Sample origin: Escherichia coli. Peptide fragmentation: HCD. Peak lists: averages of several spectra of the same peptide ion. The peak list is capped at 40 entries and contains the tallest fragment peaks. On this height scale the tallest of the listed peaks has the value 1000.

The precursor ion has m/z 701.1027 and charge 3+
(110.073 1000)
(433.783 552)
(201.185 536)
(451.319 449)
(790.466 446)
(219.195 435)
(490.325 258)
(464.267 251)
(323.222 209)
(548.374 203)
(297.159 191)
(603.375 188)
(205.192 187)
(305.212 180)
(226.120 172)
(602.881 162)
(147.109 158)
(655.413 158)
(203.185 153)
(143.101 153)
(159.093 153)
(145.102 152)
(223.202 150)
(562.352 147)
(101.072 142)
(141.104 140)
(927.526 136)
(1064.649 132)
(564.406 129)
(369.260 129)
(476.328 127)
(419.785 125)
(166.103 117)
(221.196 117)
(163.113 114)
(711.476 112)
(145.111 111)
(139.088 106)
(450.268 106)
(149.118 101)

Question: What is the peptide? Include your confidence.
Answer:
  [iTRAQ8plex]-K[iTRAQ8plex]EIPQWFIK[iTRAQ8plex] 99%

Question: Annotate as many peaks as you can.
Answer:
101.072  imm Q
159.093  imm W
305.212  cleaved tag
369.260  b1 2+
433.783  b2 2+
451.319  y1
490.325  b3 2+
564.406  y2
602.881  b5 2+
603.375  b5 2+ isotope
711.476  y3

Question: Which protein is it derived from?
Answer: Leucine--tRNA ligase (leuS, P07813), residues 186 to 194.

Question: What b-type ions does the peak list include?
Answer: b1, b2, b3 and b5.

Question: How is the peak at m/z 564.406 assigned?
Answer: The ion observed at m/z 564.406 is y2. It represents the last 2 residues (IK), charge 1+.